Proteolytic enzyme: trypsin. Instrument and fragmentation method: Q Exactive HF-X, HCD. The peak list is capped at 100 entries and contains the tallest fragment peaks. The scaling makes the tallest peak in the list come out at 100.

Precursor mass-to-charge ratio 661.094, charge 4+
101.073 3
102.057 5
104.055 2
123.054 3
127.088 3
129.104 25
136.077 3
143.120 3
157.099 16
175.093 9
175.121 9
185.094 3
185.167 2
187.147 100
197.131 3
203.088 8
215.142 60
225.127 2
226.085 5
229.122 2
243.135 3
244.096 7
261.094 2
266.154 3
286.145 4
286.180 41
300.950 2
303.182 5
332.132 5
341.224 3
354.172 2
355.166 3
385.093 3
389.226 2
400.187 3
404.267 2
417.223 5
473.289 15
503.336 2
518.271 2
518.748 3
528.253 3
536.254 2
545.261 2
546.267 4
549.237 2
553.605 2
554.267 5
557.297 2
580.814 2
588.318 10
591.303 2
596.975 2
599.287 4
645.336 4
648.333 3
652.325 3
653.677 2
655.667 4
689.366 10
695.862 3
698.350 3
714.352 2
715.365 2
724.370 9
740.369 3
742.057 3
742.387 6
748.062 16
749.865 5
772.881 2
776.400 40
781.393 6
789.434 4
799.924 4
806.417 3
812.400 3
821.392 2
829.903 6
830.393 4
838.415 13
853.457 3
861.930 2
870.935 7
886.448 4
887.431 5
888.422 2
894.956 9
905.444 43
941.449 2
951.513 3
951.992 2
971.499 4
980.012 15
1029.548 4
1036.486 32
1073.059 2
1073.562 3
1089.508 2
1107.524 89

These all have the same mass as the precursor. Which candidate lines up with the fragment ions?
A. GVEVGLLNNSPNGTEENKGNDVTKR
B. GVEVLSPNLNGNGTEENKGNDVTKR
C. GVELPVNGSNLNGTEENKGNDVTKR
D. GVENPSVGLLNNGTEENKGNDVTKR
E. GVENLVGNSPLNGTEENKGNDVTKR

It's D: GVENPSVGLLNNGTEENKGNDVTKR. The b and y ions that match come to 13 for A, 11 for B, 14 for C, 22 for D and 15 for E.

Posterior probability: 99%
Explained peaks: 175.121 = y1 +R; 404.267 = y3 +TK; 503.336 = y4 +V; 789.434 = y7 +GND; 580.814 = y10^2 +ENK; 645.336 = y11^2 +E; 695.862 = y12^2 +T; 724.370 = y13^2 +G; 781.393 = y14^2 +N; 838.415 = y15^2 +N; 894.956 = y16^2 +L; 596.975 = y16^3; 980.012 = y18^2 +GL; 653.677 = y18^3; 1029.548 = y19^2 +V; 1073.059 = y20^2 +S; 748.062 = y21^3 +P; 157.099 = b2 +GV; 286.145 = b3 +E; 400.187 = b4 +N; 740.369 = b8; 853.457 = b9 +L; 715.365 = y13-H2O^2; 772.881 = y14-NH3^2; 829.903 = y15-NH3^2; 886.448 = y16-NH3^2; 971.499 = y18-NH3^2; 129.104 = a2; 341.224 = int. LLN; 102.057 = imm. E; 1073.562 = y20^2+i
Probably mixed in: TIAMESTDGLQR, charge 2, m/z 661.33; its peaks: 215.142 = b2; 286.180 = b3; 303.182 = y2; 417.223 = b4; 473.289 = y4; 546.267 = b5; 588.318 = y5; 689.366 = y6; 776.400 = y7; 905.444 = y8; 1036.486 = y9; 1107.524 = y10